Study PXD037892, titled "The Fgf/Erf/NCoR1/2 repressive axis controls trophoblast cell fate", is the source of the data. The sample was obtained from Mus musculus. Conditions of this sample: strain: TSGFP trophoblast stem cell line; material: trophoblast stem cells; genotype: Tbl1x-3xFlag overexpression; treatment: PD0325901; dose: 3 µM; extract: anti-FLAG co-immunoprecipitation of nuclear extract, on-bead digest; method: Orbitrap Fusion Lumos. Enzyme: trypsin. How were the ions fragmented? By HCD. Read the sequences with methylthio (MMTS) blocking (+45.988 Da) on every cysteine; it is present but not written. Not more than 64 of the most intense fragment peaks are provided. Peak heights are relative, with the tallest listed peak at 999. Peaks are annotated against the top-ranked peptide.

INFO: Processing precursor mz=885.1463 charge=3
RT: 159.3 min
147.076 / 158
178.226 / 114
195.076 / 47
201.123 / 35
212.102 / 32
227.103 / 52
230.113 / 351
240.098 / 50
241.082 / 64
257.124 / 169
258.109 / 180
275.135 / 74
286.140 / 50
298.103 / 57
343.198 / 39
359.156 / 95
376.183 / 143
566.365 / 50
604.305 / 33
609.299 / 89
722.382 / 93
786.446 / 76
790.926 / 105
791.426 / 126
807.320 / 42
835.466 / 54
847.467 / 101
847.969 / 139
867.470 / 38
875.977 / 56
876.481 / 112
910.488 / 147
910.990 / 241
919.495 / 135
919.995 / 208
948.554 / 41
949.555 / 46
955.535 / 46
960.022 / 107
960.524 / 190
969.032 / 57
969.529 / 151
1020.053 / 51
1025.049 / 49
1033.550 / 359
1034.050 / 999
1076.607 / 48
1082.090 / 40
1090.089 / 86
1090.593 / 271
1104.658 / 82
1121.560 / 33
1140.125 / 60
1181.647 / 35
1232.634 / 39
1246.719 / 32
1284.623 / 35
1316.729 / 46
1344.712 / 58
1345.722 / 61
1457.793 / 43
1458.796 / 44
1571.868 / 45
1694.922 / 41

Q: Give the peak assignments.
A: b18(2+) (1033.55) | b2 (230.11) | b16-18(2+) isotope (910.99) | b16(2+) isotope (920.00) | b17-17(2+) (960.52) | y2-17 (258.11) | y2-18 (257.12) | y1 (147.08) | b16-18(2+) (910.49) | y3 (376.18) | b14(2+) isotope (847.97) | b16(2+) (919.50) | b13(2+) isotope (791.43) | b15(2+) isotope (876.48) | b17-18(2+) (960.02) | b13(2+) (790.93) | b14(2+) (847.47) | y3-17 (359.16) | b6 (722.38) | b5 (609.30) | b19(2+) (1090.09) | b9 (1104.66) | y2 (275.14) | b17(2+) (969.03) | b15(2+) (875.98) | b7 (835.47) | b11 (1316.73) | b8 isotope (949.56) | b8 (948.55) | b3 (343.20) | b15-17(2+) (867.47) | b21-17(2+) (1181.65) | int(VT) (201.12) | b2-18 (212.10)

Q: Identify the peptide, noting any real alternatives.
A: TQLEHILLRPDTYIGSVELVTQQ
How sure: 0.99

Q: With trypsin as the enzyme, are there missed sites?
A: Count: 0.